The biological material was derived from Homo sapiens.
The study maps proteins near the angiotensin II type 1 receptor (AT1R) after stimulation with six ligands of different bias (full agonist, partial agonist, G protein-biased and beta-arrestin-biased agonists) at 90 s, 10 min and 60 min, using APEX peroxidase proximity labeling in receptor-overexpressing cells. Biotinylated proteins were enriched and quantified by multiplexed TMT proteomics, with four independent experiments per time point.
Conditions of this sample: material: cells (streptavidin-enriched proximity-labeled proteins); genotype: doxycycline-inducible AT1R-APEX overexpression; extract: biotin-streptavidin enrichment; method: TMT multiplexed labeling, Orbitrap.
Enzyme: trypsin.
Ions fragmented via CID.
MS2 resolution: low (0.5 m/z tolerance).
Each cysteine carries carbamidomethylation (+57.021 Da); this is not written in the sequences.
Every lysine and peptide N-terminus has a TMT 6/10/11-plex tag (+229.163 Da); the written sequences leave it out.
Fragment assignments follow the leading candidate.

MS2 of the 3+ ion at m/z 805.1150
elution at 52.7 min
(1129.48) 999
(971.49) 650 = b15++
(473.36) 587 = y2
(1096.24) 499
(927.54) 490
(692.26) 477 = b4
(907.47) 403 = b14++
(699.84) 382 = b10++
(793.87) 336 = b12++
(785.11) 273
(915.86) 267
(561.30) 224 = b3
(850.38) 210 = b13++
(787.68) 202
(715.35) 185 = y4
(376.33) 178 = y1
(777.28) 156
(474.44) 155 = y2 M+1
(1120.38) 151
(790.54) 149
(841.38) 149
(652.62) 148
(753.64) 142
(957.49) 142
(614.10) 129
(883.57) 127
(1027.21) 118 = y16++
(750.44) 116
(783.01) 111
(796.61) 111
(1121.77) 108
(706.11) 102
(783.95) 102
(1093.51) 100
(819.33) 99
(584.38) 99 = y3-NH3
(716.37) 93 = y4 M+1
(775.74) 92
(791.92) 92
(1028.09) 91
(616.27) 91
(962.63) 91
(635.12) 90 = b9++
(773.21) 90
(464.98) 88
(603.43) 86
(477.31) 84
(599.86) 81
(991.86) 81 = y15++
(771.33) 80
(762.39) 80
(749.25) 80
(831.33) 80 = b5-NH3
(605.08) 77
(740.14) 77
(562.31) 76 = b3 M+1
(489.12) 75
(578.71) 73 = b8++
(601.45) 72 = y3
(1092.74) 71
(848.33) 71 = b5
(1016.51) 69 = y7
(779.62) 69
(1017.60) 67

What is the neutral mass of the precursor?
Result 2412.323 Da; calc: (m/z − 1.00728) × 3.

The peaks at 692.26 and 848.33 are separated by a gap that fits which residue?
With a residue mass of 156.10, arginine (R) matches the gap of 156.07.

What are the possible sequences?
MAEMRPPLIETSINQPK (almost certain)